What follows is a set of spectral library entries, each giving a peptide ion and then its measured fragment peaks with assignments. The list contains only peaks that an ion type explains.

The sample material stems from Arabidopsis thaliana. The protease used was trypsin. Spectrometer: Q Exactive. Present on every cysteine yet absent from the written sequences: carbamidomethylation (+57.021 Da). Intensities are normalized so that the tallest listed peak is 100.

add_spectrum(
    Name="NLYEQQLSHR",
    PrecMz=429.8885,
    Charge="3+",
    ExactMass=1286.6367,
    Mz=np.array([136.077,200.141,175.120,399.212,512.297,640.364,375.707,768.417,897.451,312.178,376.200,440.221,228.137,158.093,751.391,200.109]),
    rel_int=np.array([100,89,87,79,41,31,28,28,23,21,19,18,18,8,7,7]),
    label=["Y immonium","a2","y1","y3","y4","y5","y6-H2O 2+","y6","y7","y2","y6-NH3 2+","y7-H2O 2+","b2","y1-NH3","y6-NH3","y3 2+"]
)
Match confidence: 99%

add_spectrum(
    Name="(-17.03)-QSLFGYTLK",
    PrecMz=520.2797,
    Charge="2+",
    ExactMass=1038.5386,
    Mz=np.array([120.082,581.333,728.400,147.114,322.141,260.200,361.247,129.103,136.077,304.131,130.088,524.310,193.099,459.222,201.125,563.326,294.148,221.093,431.229,516.252]),
    rel_int=np.array([100,50,21,19,15,14,13,11,9,8,8,8,4,3,3,3,3,3,2,2]),
    label=["F immonium","y5","y6","y1","int(GYT)","y2","y3","y1-H2O","Y immonium","int(GYT-H2O)","y1-NH3","y4","int(GY-CO)","b4","int(SL)","y5-H2O","b3-H2O","int(GY)","a4","b5"]
)
Match confidence: 99%

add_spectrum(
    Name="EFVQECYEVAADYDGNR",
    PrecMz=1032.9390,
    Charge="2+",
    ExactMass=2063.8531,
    Mz=np.array([881.380,346.185,624.277,980.447,1432.594,277.120,1109.488,810.341,1272.559,1561.622,249.125,739.310,258.110,358.176,228.136,175.121,1689.686,615.283,1672.648,120.082,418.142,376.190,836.342,1415.560,461.211,136.077,486.233,293.115,1091.468,392.182,633.294,453.147,290.082,504.247,1543.602,230.114,357.179]),
    rel_int=np.array([100,73,58,55,53,49,48,48,41,41,38,28,28,22,21,19,15,15,14,12,11,10,10,9,9,9,9,8,8,5,5,5,5,5,5,4,4]),
    label=["y8","y3","y5","y9","y12","b2","y10","y7","y11","y13","a2","y6","int(QE)","b3-H2O","int(VQ)","y1","y14","b5-H2O","y14-NH3","F immonium","int(QEC)","b3","y14-H2O 2+","y12-NH3","y4","Y immonium","b4-H2O","int(YE)","y10-H2O","int(YEV)","b5","int(ECY)","int(EC)","b4","y13-H2O","int(QE-CO)","int(VQE)"]
)
Match confidence: 99%

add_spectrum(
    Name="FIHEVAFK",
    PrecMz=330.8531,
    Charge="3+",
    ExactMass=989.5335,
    Mz=np.array([120.082,365.699,147.114,129.103,130.087,294.183,251.151,593.332,365.222,267.110,437.216,183.114,398.220,464.288,233.165,730.390,239.115,527.265,249.098,479.262,223.156,422.242,575.321,171.112]),
    rel_int=np.array([100,22,21,21,16,12,11,8,8,8,7,7,6,4,2,2,2,2,2,2,2,1,1,1]),
    label=["F immonium","y6 2+","y1","y1-H2O","y1-NH3","y2","int(IH)","y5","y3","int(HE)","int(HEVA)","y3 2+","b3","y4","a2","y6","int(HE-CO)","b4","int(HE-H2O)","int(IHEV)","int(IH-CO)","y7 2+","y5-H2O","int(VA)"]
)
Match confidence: 99%